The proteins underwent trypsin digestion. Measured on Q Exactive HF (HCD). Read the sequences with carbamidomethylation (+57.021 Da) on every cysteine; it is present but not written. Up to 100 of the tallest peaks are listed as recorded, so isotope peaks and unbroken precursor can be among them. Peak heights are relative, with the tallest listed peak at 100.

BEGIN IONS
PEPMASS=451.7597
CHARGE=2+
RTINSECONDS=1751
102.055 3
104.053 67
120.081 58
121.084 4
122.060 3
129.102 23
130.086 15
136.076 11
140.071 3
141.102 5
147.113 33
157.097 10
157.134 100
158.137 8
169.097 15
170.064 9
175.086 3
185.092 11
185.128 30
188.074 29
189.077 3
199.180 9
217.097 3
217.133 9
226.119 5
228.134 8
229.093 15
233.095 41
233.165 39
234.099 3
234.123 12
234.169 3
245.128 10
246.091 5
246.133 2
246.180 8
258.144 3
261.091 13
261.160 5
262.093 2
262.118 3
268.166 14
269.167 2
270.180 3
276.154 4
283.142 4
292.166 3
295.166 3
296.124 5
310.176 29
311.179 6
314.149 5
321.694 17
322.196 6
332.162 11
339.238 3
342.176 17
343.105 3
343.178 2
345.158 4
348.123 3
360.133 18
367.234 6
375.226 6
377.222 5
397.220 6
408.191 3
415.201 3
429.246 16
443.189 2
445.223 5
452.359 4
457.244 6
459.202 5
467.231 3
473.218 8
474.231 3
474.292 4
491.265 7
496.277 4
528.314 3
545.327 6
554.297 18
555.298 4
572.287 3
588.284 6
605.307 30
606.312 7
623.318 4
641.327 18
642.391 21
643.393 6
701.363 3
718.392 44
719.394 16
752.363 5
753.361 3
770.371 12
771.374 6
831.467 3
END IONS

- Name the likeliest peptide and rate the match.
  ALINNMVK
Assignment confidence: 0.99

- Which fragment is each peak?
  147.113 is y1 +K, 246.180 is y2 +V, 377.222 is y3 +M, 491.265 is y4 +N, 605.307 is y5 +N, 718.392 is y6 +I, 185.128 is b2 +AL, 129.102 is y1-H2O, 130.086 is y1-NH3, 588.284 is y5-NH3, 701.363 is y6-NH3, 157.134 is a2, 342.176 is INN internal, 345.158 is NMV internal, 360.133 is NNM internal, 459.202 is NNMV internal, 473.218 is INNM internal, 104.053 is M immonium, 158.137 is a2 isotope, 343.178 is INN internal isotope, 606.312 is y5 isotope, 719.394 is y6 isotope

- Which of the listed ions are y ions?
  y1, y2, y3, y4, y5 and y6.

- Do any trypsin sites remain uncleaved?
  Zero.

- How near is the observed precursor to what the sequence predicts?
  Taking 451.7600 as the calculated m/z, the error equals -0.7 ppm.